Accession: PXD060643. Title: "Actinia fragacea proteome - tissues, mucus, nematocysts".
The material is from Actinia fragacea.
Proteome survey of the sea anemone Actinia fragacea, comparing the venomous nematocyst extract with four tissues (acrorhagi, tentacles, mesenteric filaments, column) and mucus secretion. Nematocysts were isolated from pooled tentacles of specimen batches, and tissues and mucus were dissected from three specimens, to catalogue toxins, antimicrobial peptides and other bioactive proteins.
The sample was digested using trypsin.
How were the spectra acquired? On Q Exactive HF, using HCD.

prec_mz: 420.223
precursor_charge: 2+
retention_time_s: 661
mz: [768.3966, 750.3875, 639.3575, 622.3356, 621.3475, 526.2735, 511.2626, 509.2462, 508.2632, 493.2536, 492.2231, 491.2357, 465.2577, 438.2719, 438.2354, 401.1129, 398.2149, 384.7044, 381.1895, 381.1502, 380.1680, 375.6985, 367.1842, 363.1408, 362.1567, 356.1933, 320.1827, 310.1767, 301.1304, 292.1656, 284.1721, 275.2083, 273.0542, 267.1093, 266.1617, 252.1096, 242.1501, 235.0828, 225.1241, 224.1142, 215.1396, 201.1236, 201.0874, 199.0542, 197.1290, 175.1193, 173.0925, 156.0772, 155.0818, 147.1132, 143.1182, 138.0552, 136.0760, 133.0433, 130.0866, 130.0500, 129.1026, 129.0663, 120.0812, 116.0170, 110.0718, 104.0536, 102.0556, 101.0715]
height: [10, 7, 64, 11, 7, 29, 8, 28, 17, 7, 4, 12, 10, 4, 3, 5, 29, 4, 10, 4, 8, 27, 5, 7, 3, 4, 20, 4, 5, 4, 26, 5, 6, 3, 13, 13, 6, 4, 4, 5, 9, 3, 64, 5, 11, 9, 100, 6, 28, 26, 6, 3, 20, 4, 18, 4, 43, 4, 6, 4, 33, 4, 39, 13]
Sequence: AEIQNHK (very strong, 99%)
Mods: none
Share of listed intensity explained: 74%
Backbone bonds with an ion: 6 of 6
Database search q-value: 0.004
Protein: Spectrin alpha chain, non-erythrocytic 1-like (LOC116308157, A0A6P8J9G7)
Position in protein: 1757-1763
Peptide ends: one end was not made by the enzyme
Residues whose order the peaks leave open: none
Annotated peaks:
147.1132 → y1
284.1721 → y2
398.2149 → y3
526.2735 → y4
639.3575 → y5
320.1827 → y5(2+)
768.3966 → y6
384.7044 → y6(2+)
201.0874 → b2
129.1026 → y1-H2O
130.0866 → y1-NH3
266.1617 → y2-H2O
381.1895 → y3-NH3
508.2632 → y4-H2O
509.2462 → y4-NH3
622.3356 → y5-NH3
750.3875 → y6-H2O
375.6985 → y6-H2O(2+)
173.0925 → a2
224.1142 → internal-NH-CO
242.1501 → internal-IQ
252.1096 → internal-NH
356.1933 → internal-IQN
380.1680 → internal-QNH
493.2536 → internal-IQNH
101.0715 → imm Q
102.0556 → imm E
110.0718 → imm H